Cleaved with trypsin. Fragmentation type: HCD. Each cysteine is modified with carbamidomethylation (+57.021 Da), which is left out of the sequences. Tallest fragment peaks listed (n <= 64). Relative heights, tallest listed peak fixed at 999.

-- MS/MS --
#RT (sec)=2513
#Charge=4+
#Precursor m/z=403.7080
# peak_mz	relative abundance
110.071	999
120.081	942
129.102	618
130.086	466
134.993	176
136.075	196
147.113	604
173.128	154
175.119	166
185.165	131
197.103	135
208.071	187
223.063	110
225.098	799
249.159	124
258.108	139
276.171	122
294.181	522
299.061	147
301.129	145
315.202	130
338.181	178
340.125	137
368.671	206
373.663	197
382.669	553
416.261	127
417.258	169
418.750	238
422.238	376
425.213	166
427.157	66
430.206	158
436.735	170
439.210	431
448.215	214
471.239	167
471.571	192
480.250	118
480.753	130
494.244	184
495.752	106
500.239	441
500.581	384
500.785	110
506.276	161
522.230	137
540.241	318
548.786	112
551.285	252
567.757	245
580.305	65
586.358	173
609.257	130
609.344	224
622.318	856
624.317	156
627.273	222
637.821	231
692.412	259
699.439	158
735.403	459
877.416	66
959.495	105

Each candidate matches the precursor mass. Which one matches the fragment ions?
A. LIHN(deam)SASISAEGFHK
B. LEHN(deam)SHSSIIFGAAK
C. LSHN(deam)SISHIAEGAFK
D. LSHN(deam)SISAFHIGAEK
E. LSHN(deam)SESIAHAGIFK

Candidate C: LSHN(deam)SISHIAEGAFK. Matching b and y ions: 2 for A, 2 for B, 17 for C, 10 for D and 8 for E.

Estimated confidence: confident
Annotated peaks:
imm H 110.07
imm F 120.08
y1-H2O 129.10
y1-NH3 130.09
y1 147.11
a2 173.13
internal SH-CO 197.10
internal SH 225.10
internal AEG 258.11
y2-H2O 276.17
y2 294.18
b3 338.18
internal SHN(deam) 340.13
y4 422.24
internal SISH 425.21
internal SHN(deam)S 427.16
b8-H2O 2+ 430.21
y8 2+ 436.74
b8 2+ 439.21
y13 3+ 471.24
y13 3+ 13C 471.57
y9 2+ 480.25
y9 2+ 13C 480.75
b9 2+ 495.75
b5-H2O 522.23
b5 540.24
y5 551.29
y11 2+ 580.31
y6 622.32
y12 2+ 637.82
y7 735.40
b8 877.42
y9 959.50